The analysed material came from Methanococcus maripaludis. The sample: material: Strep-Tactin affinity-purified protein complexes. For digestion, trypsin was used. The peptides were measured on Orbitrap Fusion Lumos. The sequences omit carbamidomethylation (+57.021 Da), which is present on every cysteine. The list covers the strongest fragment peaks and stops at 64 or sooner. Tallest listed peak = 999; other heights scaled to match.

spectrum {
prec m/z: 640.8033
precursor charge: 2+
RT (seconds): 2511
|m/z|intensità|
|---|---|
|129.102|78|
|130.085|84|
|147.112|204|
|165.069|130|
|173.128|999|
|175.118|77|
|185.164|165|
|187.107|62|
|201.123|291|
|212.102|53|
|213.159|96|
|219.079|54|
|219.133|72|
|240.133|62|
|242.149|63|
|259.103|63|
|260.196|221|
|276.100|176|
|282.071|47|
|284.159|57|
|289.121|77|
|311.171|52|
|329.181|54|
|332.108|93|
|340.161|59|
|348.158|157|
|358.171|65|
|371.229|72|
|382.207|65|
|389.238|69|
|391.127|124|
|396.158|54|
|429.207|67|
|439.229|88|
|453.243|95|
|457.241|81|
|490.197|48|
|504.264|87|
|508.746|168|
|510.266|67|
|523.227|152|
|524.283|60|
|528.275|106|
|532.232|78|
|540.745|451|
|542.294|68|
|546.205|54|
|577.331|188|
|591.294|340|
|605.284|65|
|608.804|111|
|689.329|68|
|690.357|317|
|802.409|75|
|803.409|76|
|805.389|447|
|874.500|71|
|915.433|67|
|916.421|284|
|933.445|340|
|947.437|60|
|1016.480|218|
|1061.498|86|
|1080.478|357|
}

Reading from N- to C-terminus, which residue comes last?
Lysine, K.

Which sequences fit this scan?
SIM[Oxidation]QDVSDEIK 99%

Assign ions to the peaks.
129.102: y1-H2O | 130.085: y1-NH3 | 147.112: y1 | 173.128: a2 | 187.107: int(VS) | 201.123: b2 | 260.196: y2 | 276.100: int(M[Oxidation]Q) | 284.159: b3-CH4SO | 332.108: int(SDE) | 348.158: b3 | 371.229: y3-H2O | 389.238: y3 | 391.127: int(M[Oxidation]QD) | 490.197: int(M[Oxidation]QDV) | 504.264: y4 | 508.746: y9-CH4SO++ | 532.232: y9-NH3++ | 540.745: y9++ | 591.294: y5 | 608.804: prec-CH4SO++ | 690.357: y6 | 805.389: y7 | 915.433: y8-H2O | 916.421: y8-NH3 | 933.445: y8 | 1016.480: y9-CH4SO | 1080.478: y9